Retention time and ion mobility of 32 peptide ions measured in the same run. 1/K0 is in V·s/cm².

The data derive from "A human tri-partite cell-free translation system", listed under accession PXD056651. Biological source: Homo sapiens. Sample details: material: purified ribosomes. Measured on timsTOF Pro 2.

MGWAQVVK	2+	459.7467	53.0	0.784
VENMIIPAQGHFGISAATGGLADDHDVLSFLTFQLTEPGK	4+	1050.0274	104.4	1.256
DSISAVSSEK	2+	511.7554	21.5	0.836
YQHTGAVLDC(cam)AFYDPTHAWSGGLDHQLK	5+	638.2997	76.3	0.915
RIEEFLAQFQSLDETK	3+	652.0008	86.3	0.893
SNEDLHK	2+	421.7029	7.6	0.733
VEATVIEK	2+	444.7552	25.9	0.805
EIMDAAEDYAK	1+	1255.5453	47.5	1.543
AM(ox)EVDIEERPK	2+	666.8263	24.4	0.959
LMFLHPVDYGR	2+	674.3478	67.9	0.980
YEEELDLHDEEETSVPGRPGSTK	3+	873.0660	47.8	1.063
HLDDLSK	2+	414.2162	12.9	0.802
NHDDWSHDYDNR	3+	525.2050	18.0	0.837
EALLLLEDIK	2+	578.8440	91.7	0.909
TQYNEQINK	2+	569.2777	16.2	0.863
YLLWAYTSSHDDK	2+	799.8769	64.5	1.099
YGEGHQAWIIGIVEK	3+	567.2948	76.4	0.791
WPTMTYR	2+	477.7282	52.8	0.817
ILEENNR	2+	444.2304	13.8	0.790
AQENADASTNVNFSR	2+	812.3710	31.6	1.012
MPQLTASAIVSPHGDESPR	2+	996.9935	61.5	1.217
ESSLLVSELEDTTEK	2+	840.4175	76.2	1.077
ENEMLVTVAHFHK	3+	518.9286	55.1	0.805
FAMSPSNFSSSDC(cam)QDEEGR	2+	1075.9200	55.7	1.164
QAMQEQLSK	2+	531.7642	18.6	0.831
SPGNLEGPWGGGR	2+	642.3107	50.4	0.918
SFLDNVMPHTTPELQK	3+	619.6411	77.4	0.804
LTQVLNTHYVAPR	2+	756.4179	47.4	1.050
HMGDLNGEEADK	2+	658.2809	15.9	0.900
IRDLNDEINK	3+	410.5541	26.1	0.690
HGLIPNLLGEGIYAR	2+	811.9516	86.0	1.088
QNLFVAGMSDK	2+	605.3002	57.1	0.918